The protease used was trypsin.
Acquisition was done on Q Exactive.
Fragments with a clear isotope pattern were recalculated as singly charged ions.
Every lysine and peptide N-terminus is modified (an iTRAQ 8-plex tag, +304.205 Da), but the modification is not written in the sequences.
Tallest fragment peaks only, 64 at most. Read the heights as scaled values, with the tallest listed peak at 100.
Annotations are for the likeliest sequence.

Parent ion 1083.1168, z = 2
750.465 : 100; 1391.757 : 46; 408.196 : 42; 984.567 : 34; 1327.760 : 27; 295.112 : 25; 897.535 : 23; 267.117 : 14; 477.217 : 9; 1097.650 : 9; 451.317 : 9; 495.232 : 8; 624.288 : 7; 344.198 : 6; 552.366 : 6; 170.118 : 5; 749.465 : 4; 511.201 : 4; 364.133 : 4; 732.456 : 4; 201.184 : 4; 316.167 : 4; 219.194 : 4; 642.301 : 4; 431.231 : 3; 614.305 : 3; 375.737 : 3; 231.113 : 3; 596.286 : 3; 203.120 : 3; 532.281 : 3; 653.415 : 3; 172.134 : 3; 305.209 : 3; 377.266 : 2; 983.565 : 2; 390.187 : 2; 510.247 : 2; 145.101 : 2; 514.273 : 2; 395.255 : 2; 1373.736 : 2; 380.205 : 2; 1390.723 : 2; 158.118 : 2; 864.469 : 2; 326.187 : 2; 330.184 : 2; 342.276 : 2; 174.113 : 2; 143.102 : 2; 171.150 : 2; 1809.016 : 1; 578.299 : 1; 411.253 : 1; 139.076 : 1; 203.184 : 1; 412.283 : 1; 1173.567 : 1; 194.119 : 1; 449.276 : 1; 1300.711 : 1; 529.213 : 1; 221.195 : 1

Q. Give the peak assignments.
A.
ion	m/z
y1 +K	451.317
y2 +T	552.366
y3 +T	653.415
y4 +P	750.465
y5 +F	897.535
y6 +S	984.567
y7 +L	1097.650
y9 +M(ox)F	1391.757
y4-18	732.456
y9-64	1327.760
y9-18	1373.736
internal M(ox)F-28	267.117
internal M(ox)F	295.112
internal M(ox)FL	408.196

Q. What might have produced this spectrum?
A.
#1 ALERM(ox)FLSFPTTK, probability 0.90

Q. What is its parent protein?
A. Hemoglobin subunit alpha (HBA1, P69905), residues 29 to 41; number of other genes with the same peptide: 1.

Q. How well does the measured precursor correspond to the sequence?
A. Expected m/z 1083.1161; deviation +0.7 ppm.